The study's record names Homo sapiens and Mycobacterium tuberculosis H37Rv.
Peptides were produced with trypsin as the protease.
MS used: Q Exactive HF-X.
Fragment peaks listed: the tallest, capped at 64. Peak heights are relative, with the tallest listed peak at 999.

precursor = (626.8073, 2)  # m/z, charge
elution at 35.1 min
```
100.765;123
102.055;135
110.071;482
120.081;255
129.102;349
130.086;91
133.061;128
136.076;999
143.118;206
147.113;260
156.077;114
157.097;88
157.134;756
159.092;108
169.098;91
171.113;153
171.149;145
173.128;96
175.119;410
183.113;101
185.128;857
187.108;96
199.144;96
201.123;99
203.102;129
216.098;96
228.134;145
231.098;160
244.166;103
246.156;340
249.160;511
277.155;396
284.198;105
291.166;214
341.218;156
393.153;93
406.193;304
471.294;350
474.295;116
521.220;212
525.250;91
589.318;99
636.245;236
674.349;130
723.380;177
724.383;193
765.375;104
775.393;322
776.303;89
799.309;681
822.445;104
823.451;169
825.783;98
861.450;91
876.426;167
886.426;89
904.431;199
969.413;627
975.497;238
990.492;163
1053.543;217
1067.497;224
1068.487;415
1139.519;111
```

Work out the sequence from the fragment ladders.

For the precursor at m/z 626.8073 in charge state 2+, the neutral mass is 1251.600 Da.

y series from the C-terminal end, starting value H2O + H+ (19.018):
y1 147.113: +128.095 = K
y3 291.166: +144.053 = maybe G + S; order not shown
y4 406.193: +115.027 = D
y5 521.220: +115.027 = D
y6 636.245: +115.025 = D
y7 799.309: +163.064 = Y
y9 969.413: +170.104 = maybe A + V, or G + L/I; order not shown
y10 1068.487: +99.074 = V
y11 1139.519: +71.032 = A
Gap between the last y ion and the whole peptide (MH+): 113.09 = L/I

In the b series, reading runs from the N-terminus and begins at a proton (1.007):
b2 185.128: +184.121 = maybe A + L/I; order not shown
b3 284.198: +99.070 = V
b4 341.218: +57.020 = G

Across the two ladders, b 341.218 to the complement of y 799.309: 113.09 = L/I

Partial sequence: LAVGLYDDD(144.053 Da)K. Leu and Ile weigh the same, so both are written L.

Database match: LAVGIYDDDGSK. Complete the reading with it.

- GS: calculated 144.053, observed 144.053
Peptide mass: 1251.598 Da (calculated).

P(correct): 99%
Fragment annotation:
m/z 129.10: y1-H2O
m/z 130.09: y1-NH3
m/z 136.08: Imm-Y
m/z 143.12: AV-CO internal
m/z 147.11: y1
m/z 157.10: VG internal
m/z 157.13: a2
m/z 171.11: AV internal
m/z 185.13: b2
m/z 228.13: AVG internal
m/z 249.16: IY-CO internal
m/z 277.16: IY internal
m/z 284.20: b3
m/z 291.17: y3
m/z 341.22: b4
m/z 406.19: y4
m/z 521.22: y5
m/z 636.25: y6
m/z 799.31: y7
m/z 969.41: y9
m/z 1068.49: y10
m/z 1139.52: y11